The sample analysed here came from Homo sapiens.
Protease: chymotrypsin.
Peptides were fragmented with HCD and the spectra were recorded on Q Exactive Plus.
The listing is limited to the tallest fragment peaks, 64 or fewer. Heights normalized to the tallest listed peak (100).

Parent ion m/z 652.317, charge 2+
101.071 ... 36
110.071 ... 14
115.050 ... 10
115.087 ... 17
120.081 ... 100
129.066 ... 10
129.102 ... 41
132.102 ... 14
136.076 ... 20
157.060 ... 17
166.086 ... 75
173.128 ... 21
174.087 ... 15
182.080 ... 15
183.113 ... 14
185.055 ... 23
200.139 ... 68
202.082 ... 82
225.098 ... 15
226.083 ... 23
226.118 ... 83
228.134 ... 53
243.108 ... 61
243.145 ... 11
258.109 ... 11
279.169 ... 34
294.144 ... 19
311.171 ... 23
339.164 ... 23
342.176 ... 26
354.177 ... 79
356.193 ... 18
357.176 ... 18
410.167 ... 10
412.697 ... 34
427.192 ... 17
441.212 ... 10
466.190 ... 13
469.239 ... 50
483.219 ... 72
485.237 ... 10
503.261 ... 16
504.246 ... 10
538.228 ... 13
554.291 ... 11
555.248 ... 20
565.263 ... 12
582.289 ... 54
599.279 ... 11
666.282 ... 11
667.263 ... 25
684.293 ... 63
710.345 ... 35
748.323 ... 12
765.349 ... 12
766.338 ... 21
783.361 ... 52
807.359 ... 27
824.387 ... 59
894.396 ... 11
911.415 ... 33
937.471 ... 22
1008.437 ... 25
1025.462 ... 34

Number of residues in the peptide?
It has 11 residues.

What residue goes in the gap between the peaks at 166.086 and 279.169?
It works out to 113.083, which fits leucine or isoleucine (L/I) (residue mass 113.084).

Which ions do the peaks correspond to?
166.086: y1+ +F
279.169: y2+ +I
202.082: b2+ +SN
427.192: b4+ +PQ
555.248: b5+ +Q
684.293: b6+ +E
783.361: b7+ +V
911.415: b8+ +Q
1025.462: b9+ +N
503.261: y4-H2O+
504.246: y4-NH3+
185.055: b2-NH3+
410.167: b4-NH3+
538.228: b5-NH3+
666.282: b6-H2O+
667.263: b6-NH3+
765.349: b7-H2O+
766.338: b7-NH3+
894.396: b8-NH3+
1008.437: b9-NH3+
174.087: a2+
339.164: int. QEV-H2O
342.176: int. VQN
354.177: int. PQQ
356.193: int. QNI
357.176: int. QEV
483.219: int. PQQE
485.237: int. QQEV
582.289: int. PQQEV
710.345: int. PQQEVQ
101.071: immonium Q
120.081: immonium F

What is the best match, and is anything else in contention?
SNPQQEVQNIF
How sure: 99%
Next best: n/a

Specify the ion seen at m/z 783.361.
The ion at m/z 783.361 is b7+, corresponding to the first 7 residues (SNPQQEV), charge 1+.

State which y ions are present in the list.
y1 and y2.